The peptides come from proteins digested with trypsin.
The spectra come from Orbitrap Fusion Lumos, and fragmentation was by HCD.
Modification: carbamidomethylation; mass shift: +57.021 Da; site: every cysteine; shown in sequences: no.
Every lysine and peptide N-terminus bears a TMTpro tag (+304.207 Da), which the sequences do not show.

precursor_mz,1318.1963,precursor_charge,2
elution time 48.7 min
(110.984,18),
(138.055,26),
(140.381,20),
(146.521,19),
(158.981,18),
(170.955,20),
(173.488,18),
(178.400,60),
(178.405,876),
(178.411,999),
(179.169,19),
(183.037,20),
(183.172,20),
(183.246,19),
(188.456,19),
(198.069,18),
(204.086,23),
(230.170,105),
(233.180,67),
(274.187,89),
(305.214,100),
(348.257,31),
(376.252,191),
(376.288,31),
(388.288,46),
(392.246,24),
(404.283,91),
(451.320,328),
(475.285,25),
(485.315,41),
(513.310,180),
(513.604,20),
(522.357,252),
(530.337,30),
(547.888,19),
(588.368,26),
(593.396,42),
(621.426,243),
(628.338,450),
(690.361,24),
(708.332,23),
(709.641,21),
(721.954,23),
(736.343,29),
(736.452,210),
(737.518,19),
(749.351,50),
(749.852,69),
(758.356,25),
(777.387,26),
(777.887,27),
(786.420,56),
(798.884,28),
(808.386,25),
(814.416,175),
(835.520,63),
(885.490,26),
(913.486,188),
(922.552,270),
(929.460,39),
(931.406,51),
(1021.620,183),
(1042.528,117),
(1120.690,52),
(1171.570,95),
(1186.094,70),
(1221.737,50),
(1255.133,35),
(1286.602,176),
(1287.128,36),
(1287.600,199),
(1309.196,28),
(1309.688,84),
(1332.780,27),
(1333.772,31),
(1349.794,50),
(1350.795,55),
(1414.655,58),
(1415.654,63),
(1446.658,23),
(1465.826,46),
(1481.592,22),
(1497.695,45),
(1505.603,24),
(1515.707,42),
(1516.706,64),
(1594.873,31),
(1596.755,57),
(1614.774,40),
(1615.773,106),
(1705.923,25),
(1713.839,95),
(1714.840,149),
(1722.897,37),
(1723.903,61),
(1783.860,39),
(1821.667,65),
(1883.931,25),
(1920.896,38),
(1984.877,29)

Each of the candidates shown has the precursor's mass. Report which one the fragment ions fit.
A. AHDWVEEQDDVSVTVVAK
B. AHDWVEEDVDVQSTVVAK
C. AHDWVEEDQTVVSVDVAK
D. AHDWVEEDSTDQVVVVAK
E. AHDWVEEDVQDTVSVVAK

Candidate C: AHDWVEEDQTVVSVDVAK.

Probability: 99%
Marked peaks: 305.214 = whole tag, 348.257 = a_1, 376.252 = b_1, 451.320 = y_1, 485.315 = a_2, 513.310 = b_2, 522.357 = y_2, 621.426 = y_3, 628.338 = b_3, 736.452 = y_4, 749.351 = b_10-H2O^2, 749.852 = b_10-H2O^2 M+1, 758.356 = b_10^2, 786.420 = a_4, 798.884 = b_11-H2O^2, 814.416 = b_4, 835.520 = y_5, 885.490 = a_5, 913.486 = b_5, 922.552 = y_6, 1021.620 = y_7, 1042.528 = b_6, 1120.690 = y_8, 1171.570 = b_7, 1221.737 = y_9, 1286.602 = b_8, 1287.600 = b_8 M+1, 1309.196 = precursor-H2O^2, 1309.688 = precursor-NH3^2, 1332.780 = y_10-NH3, 1333.772 = y_10-NH3 M+1, 1349.794 = y_10, 1350.795 = y_10 M+1, 1414.655 = b_9, 1415.654 = b_9 M+1, 1497.695 = b_10-H2O, 1515.707 = b_10, 1516.706 = b_10 M+1, 1596.755 = b_11-H2O, 1614.774 = b_11, 1713.839 = b_12, 1714.840 = b_12 M+1, 1722.897 = y_13, 1723.903 = y_13 M+1, 1783.860 = b_13-NH3